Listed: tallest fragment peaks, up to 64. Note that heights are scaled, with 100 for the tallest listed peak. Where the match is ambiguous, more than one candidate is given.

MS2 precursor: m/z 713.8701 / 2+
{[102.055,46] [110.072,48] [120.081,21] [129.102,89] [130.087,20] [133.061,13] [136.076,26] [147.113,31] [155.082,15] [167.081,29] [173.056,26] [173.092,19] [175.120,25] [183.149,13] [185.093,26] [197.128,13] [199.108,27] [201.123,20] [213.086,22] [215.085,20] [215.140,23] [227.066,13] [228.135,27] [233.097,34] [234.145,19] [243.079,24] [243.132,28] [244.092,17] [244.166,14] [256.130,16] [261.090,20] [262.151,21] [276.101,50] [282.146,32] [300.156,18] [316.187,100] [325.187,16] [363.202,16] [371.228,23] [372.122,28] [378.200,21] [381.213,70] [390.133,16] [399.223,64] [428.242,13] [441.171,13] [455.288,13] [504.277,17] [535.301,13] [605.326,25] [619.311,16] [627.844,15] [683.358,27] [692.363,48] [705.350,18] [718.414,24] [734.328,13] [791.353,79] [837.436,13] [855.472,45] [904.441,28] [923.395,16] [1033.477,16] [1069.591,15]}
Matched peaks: 147.113 -> y1 +K, 234.145 -> y2 +S, 378.200 -> y4 +GS, 605.326 -> y6 +NI, 718.414 -> y7 +I, 855.472 -> y8 +H, 428.242 -> y8^2+, 1069.591 -> y10 +TI, 535.301 -> y10^2+, 627.844 -> y12^2+ +GQ, 173.056 -> b1 +[Carbamyl]-E, 129.102 -> y1-18, 130.087 -> y1-17, 441.171 -> b4-18, 705.350 -> prec-17^2+, 102.055 -> imm. E, 110.072 -> imm. H
Possible sequences: {"[Carbamyl]-EGQTIHINIGSSK": "90%"}
Modifications: carbamylation on the N-terminus
Formula: C59H99N19O22
Calculated mass: 1425.7212 Da
Precursor mass error: +3.1 ppm
Bond coverage: 8 of 12
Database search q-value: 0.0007
From protein: NECAP PHear domain-containing protein (NEMVEDRAFT_v1g171064, A7SIZ0)
Location: 155-167
Order taken from the database: G2-Q3, T4-I5, N8-I9, G10-S11

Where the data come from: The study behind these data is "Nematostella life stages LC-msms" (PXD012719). The origin of the sample is Nematostella vectensis. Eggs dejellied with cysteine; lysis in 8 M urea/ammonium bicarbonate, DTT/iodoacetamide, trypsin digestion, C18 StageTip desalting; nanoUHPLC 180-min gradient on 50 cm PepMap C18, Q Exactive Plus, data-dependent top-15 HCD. The protease here was trypsin. Fragmentation | HCD.